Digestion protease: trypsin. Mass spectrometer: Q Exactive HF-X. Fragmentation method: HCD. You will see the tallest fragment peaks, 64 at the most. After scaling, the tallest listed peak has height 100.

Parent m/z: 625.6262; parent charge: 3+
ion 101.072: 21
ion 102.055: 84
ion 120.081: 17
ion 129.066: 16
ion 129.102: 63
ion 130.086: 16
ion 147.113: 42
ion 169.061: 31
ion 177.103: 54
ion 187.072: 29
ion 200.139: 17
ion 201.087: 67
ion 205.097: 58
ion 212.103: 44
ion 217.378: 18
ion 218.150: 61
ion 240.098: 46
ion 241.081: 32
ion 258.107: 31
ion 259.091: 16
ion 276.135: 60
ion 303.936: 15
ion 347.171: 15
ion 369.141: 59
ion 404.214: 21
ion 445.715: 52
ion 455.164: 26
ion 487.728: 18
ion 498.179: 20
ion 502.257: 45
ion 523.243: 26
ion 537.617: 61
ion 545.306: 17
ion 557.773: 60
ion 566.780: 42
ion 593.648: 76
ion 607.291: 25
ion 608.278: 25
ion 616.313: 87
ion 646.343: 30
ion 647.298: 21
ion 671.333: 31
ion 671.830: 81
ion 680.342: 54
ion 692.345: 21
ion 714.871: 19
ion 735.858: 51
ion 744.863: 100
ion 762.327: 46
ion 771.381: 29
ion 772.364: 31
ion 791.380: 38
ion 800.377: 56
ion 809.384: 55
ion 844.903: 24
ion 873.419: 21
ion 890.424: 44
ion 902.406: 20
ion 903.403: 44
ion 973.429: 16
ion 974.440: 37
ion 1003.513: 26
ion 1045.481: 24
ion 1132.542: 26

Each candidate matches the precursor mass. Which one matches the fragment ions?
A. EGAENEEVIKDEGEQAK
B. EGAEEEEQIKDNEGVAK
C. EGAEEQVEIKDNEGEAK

C, peptide EGAEEQVEIKDNEGEAK.

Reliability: firm, 99%
Fragment ions:
| m/z | ion |
|---|---|
| 101.072 | imm Q |
| 102.055 | a1 |
| 129.066 | int. GA |
| 129.102 | y1-H2O |
| 130.086 | y1-NH3 |
| 147.113 | y1 |
| 169.061 | b2-H2O |
| 187.072 | b2 |
| 200.139 | y2-H2O |
| 201.087 | int. AE |
| 218.150 | y2 |
| 240.098 | b3-H2O |
| 241.081 | int. EE-H2O |
| 258.107 | b3 |
| 259.091 | int. EE |
| 369.141 | b4-H2O |
| 404.214 | y4 |
| 445.715 | y8++ |
| 498.179 | b5-H2O |
| 502.257 | y9++ |
| 557.773 | y10-H2O++ |
| 566.780 | y10++ |
| 616.313 | y11++ |
| 647.298 | y6 |
| 671.333 | y12-H2O++ |
| 671.830 | y12-NH3++ |
| 680.342 | y12++ |
| 735.858 | y13-H2O++ |
| 744.863 | y13++ |
| 762.327 | y7 |
| 800.377 | y14-H2O++ |
| 809.384 | y14++ |
| 844.903 | y15++ |
| 873.419 | y16++ |
| 890.424 | y8 |
| 1003.513 | y9 |
| 1132.542 | y10 |